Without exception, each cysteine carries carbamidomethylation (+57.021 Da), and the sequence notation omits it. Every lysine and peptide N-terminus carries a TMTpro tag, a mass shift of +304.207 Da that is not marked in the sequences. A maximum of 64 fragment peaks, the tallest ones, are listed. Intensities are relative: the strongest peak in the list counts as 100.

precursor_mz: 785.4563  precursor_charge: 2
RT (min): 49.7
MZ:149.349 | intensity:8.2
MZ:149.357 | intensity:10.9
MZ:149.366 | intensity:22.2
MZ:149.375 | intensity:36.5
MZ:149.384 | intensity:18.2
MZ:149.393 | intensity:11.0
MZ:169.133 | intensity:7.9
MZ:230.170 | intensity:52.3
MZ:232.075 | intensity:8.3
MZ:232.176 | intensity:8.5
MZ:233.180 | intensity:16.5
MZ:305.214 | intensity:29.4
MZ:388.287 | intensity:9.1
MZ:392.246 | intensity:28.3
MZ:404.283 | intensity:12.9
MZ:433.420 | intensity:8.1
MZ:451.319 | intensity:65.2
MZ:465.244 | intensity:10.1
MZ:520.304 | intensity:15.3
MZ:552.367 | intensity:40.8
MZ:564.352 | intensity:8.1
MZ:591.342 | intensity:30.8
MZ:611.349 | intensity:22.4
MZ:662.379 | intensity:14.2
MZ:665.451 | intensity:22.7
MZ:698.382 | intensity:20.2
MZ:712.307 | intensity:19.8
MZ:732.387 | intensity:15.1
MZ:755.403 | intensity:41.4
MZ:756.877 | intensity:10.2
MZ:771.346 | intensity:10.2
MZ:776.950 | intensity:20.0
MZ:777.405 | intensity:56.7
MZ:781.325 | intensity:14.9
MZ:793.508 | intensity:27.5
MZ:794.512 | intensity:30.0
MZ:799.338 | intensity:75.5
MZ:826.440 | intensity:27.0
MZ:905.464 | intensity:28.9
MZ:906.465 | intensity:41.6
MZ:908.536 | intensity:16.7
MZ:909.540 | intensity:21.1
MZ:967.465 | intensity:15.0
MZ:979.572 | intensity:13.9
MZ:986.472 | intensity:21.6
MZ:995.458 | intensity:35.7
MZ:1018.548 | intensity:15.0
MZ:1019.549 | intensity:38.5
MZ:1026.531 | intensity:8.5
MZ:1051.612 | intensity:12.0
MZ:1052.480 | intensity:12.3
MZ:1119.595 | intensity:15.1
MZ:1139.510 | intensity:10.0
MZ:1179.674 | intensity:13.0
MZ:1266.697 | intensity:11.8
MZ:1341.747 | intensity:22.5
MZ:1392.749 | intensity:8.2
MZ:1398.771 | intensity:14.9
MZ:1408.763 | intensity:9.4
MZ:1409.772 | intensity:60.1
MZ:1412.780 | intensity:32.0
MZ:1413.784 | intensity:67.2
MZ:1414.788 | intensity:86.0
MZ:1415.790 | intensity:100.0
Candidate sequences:
#1 SQAADQITK [0.99]
Modifications: only the fixed ones
Elemental formula: C55[13C]14H118N14[15N]4O22
Theoretical neutral mass: 1568.9019 Da
Matched intensity: 27%
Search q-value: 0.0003
Observed mass: 1568.898 Da
Fragment assignments:
m/z 305.214: cleaved tag
m/z 392.246: b1
m/z 451.319: y1
m/z 520.304: b2
m/z 552.367: y2
m/z 591.342: b3
m/z 662.379: b4
m/z 665.451: y3
m/z 776.950: p-NH3++
m/z 777.405: b5
m/z 793.508: y4
m/z 905.464: b6
m/z 908.536: y5
m/z 979.572: y6
m/z 1018.548: b7
m/z 1119.595: b8

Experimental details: This sample is of Homo sapiens origin. Sample details: strain: GSC456; material: glioblastoma stem cells; health: glioblastoma; fraction: 04. The proteins were cleaved with trypsin. Peptides were fragmented with HCD and the spectra were recorded on Orbitrap Fusion Lumos.